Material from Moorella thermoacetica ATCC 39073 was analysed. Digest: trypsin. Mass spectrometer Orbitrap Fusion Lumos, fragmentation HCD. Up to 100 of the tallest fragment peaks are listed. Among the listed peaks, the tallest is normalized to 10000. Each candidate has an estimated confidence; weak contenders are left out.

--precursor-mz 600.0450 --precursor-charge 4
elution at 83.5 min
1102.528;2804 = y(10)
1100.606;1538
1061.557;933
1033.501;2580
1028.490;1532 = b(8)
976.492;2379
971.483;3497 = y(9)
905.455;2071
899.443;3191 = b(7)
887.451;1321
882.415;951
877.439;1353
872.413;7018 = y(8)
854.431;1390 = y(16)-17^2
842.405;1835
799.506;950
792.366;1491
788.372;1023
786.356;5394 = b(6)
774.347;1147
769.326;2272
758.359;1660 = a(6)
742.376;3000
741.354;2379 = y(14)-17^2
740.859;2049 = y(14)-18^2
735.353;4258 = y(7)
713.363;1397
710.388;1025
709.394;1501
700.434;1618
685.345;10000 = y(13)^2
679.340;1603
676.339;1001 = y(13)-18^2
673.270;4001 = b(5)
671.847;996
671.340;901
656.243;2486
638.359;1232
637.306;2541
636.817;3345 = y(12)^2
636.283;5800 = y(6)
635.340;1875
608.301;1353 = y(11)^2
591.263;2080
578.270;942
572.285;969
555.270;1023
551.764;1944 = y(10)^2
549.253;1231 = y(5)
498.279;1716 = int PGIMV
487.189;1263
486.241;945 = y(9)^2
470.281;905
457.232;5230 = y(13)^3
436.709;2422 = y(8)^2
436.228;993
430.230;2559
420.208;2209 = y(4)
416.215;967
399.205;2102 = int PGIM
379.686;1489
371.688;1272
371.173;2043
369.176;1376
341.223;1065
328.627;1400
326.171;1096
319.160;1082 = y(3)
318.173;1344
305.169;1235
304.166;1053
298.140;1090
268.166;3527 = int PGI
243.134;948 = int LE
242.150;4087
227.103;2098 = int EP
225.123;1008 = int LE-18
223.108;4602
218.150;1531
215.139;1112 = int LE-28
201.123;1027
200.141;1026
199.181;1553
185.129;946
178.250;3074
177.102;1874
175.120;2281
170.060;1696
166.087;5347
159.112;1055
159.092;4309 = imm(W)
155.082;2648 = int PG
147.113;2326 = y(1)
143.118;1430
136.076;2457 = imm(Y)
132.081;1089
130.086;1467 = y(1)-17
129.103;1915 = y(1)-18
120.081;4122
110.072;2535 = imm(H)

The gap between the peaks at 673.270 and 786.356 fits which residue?
They sit 113.086 apart, and that matches leucine or isoleucine (L/I) (residue mass 113.084).

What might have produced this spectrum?
WAYHDILEPGIMVHVSETGDK
Assignment confidence: high

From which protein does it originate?
Dissimilatory sulfite reductase beta subunit (Moth_1600, Q2RI33), residues 44 to 64; it is shared, with other genes numbering 1.

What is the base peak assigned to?
The peak at m/z 685.345 is assigned to y(13)^2, which represents the last 13 residues (PGIMVHVSETGDK), charge 2+.

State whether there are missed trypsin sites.
None.

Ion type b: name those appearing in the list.
b5, b6, b7 and b8.